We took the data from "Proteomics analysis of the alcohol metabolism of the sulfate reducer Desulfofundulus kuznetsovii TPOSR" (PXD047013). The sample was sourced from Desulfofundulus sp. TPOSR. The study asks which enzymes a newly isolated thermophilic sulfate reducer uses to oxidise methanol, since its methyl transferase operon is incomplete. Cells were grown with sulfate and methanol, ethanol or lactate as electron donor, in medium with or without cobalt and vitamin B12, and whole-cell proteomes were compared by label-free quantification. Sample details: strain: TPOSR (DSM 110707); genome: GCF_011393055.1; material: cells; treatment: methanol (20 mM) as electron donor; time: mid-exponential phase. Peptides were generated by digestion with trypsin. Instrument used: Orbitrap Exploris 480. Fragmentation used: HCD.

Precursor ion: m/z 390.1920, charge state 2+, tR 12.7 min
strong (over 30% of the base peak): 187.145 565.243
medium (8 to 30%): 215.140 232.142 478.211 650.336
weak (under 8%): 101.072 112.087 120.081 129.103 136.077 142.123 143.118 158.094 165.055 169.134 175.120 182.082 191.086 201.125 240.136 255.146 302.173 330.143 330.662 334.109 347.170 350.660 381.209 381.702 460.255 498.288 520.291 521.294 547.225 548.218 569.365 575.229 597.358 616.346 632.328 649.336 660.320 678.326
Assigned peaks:
- 175.120: y1 +R
- 232.142: y2 +G
- 347.170: y3 +D
- 478.211: y4 +M
- 565.243: y5 +S
- 678.326: y6 +L
- 215.140: b2 +TL
- 302.173: b3 +S
- 158.094: y1-NH3
- 330.143: y3-NH3
- 548.218: y5-NH3
- 660.320: y6-H2O
- 330.662: y6-H2O^2
- 187.145: a2
- 201.125: internal LS
- 334.109: internal SMD
- 112.087: imm R-NH3
First choice: TLSMDGR
Assignment confidence: confident, 99%
Competing matches: none in contention
Elemental formula: C30H54N10O12S; Theoretical neutral mass: 778.3643 Da; Intensity explained: 77%; Cleavages seen: 6 of 6; Termini: one end was not made by the enzyme; Order not shown by the fragments: none